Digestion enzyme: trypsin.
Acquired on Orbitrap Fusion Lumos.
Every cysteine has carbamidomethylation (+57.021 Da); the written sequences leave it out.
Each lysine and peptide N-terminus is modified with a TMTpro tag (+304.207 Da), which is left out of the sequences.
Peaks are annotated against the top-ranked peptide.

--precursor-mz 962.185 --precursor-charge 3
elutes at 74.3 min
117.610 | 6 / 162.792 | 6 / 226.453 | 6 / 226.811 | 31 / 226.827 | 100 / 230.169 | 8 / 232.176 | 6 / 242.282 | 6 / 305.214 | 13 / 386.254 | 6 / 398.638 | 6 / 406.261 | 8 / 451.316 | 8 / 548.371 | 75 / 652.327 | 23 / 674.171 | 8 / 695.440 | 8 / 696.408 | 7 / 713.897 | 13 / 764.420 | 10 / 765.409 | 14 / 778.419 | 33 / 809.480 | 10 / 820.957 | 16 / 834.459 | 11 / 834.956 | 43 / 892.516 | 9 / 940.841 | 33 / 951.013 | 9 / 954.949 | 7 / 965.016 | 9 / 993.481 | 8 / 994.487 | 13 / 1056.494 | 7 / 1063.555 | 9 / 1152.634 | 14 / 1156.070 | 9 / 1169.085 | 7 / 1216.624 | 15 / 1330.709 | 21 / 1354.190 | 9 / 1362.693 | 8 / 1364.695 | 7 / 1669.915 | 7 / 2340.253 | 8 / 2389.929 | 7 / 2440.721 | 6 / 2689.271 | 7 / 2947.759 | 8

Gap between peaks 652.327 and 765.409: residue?
Gap 113.082: leucine or isoleucine (L/I), residue mass 113.084.

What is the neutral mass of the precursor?
2883.533 Da, which is the difference m/z − 1.00728 multiplied by 3.

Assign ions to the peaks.
y1 = 451.316 | y2 = 548.371 | y3 = 695.440 | y4 = 809.480 | y7 = 1216.624 | b1 = 406.261 | b3 = 652.327 | b4 = 765.409 | b7 = 994.487 | b8(2+) = 713.897 | b9(2+) = 778.419 | b10(2+) = 834.956 | b12(2+) = 965.016 | b15(2+) = 1169.085 | y5-CH4SO = 892.516 | y7-CH4SO = 1152.634 | tag ion = 305.214

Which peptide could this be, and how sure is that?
{"TMDIGGDKELPYM(+15.99)NFPK": "99%"}

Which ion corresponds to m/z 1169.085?
The ion observed at m/z 1169.085 is b15(2+). It represents the first 15 residues (TMDIGGDKELPYMNF), charge 2+.